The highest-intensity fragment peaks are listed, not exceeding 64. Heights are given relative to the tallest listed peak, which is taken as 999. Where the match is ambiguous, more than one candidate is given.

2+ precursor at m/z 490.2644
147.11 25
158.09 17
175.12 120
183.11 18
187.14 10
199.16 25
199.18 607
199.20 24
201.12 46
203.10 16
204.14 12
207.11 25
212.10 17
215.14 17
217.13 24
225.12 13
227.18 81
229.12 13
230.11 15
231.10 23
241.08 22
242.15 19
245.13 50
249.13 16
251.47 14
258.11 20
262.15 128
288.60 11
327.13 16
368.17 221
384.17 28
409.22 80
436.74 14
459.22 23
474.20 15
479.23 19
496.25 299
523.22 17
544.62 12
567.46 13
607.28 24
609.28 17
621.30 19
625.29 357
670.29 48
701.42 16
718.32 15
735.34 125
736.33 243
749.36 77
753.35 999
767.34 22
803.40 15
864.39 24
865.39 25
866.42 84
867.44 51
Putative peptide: LLQESFSR (50%); or LIQESFSR (50%)
Leucine and isoleucine cannot be told apart here.
Assigned peaks, assuming the first:
158.09 y1-NH3
175.12 y1
199.18 a2
227.18 b2
230.11 int QE-CO
242.15 int LQ
245.13 y2-NH3
258.11 int QE
262.15 y2
368.17 y6-H2O++
409.22 y3
496.25 y4
607.28 y5-H2O
625.29 y5
735.34 y6-H2O
736.33 y6-NH3
753.35 y6

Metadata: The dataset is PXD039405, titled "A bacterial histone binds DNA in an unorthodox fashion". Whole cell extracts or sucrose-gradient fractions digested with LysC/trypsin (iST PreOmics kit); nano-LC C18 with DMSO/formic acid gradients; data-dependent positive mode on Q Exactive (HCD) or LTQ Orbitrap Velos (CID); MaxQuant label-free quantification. The peptides result from digestion with trypsin. Dissociation method: HCD.